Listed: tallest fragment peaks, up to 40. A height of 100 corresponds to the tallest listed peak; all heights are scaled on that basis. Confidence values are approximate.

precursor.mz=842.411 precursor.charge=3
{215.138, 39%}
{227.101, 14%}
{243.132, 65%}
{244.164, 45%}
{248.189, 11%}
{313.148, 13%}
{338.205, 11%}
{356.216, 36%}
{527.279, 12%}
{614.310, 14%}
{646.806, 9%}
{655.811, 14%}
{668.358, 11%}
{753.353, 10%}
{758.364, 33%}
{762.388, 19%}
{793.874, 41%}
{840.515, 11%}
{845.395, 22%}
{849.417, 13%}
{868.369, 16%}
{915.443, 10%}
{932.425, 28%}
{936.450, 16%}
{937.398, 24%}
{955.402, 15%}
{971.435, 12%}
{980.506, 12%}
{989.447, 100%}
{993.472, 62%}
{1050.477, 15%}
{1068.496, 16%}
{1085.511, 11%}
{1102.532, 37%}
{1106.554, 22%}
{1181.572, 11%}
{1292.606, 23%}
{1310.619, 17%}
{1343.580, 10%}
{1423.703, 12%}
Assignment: EILPSQSGPAQDSLLGSSGSSGPEPK, 0.99
Formula: C106H173N29O42
Taxon: Homo sapiens
Precursor neutral mass: 2524.211 Da
Ion assignments: 215.14 -> a2 | 227.10 -> internal PE | 243.13 -> b2 | 244.16 -> y2 | 313.15 -> internal PSQ | 338.21 -> b3-H2O | 356.22 -> b3 | 527.28 -> y5 | 614.31 -> y6 | 668.36 -> b6 | 758.36 -> y8 | 845.40 -> y9 | 932.43 -> y10 | 971.44 -> y11-H2O | 980.51 -> b10 | 989.45 -> y11 | 993.47 -> y21²⁺ | 1085.51 -> y23²⁺ | 1102.53 -> y12 | 1292.61 -> b13-H2O | 1310.62 -> b13 | 1423.70 -> b14

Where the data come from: The sample derives from Homo sapiens. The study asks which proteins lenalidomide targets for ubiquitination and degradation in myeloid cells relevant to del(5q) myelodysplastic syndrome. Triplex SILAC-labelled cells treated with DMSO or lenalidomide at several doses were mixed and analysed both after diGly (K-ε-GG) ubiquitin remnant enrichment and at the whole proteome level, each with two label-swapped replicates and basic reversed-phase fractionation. The sample: extract: whole proteome; method: triplex SILAC (light/medium/heavy), basic reversed-phase fractionation, Q Exactive; silac mix: light lenalidomide 1 uM, medium lenalidomide 10 uM, heavy DMSO; fraction: 23. Enzyme: trypsin. Fragmentation by HCD.